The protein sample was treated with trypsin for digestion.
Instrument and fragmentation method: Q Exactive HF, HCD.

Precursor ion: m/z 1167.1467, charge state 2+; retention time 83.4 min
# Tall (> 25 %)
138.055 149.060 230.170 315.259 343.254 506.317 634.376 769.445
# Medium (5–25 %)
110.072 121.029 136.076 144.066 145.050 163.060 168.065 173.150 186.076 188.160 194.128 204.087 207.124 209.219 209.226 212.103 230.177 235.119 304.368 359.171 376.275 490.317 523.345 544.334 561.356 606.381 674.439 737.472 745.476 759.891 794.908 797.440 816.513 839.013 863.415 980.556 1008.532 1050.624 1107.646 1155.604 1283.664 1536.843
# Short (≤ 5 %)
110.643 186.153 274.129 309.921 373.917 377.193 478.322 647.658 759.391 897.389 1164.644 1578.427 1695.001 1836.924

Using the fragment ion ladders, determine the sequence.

The precursor at m/z 1167.1467 with charge 2+ has a neutral mass of 2332.279 Da.

From the C-terminus, the y series, with water plus one proton (19.018) as its origin:
y1 376.275: +357.257 = K(+229.16)
y2 490.317: +114.042 = N
y3 561.356: +71.039 = A
y4 674.439: +113.083 = L/I
y5 745.476: +71.037 = A
y6 816.513: +71.037 = A
y8 1050.624: +234.111 = possibly A + Y, or F + S, or H + P (order not shown)
y9 1107.646: +57.022 = G
y? 1536.843: +429.197 = residues not identified by this step
Difference between MH+ and the last y ion: 796.44 = residues not identified by this step

In the b series, reading runs from the N-terminus and begins at a proton (1.007):
b1 343.254: +342.247 = L/I with the terminal +229.16
b2 506.317: +163.063 = Y
b3 634.376: +128.059 = Q
b4 797.440: +163.064 = Y
b6 1008.532: +211.092 = possibly N + P (order not shown)
b7 1155.604: +147.072 = F
b? 1283.664: +128.060 = possibly Q, or A + G (order not shown)

Given the precursor mass, the b ion at 1155.604 and the y ion at 1107.646 break bonds that are 71.04 apart: A

Result: (+229.16)-LYQY{211.092}FAG{234.111}AALANK(+229.16), incomplete where a mass is shown. Any L could be I.

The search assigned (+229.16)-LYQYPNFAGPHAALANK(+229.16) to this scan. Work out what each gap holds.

211.092: PN, 211.096 by calculation
234.111: PH, 234.112 by calculation
Peptide mass: 2332.273 Da (calculated).

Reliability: high, 99%
Fragment ions:
imm H: 110.072
imm Y: 136.076
internal-PH-CO: 207.124
internal-PN: 212.103
tag ion: 230.170
internal-PH: 235.119
a1: 315.259
b1: 343.254
internal-PNF: 359.171
y1: 376.275
internal-PHAA: 377.193
a2: 478.322
y2: 490.317
b2: 506.317
y3-NH3: 544.334
y3: 561.356
a3: 606.381
b3: 634.376
y4: 674.439
y5: 745.476
b11++: 759.391
b11++ iso1: 759.891
a4: 769.445
b12++: 794.908
b4: 797.440
y6: 816.513
b6: 1008.532
y8: 1050.624
y9: 1107.646
b7: 1155.604
b9: 1283.664
y13: 1536.843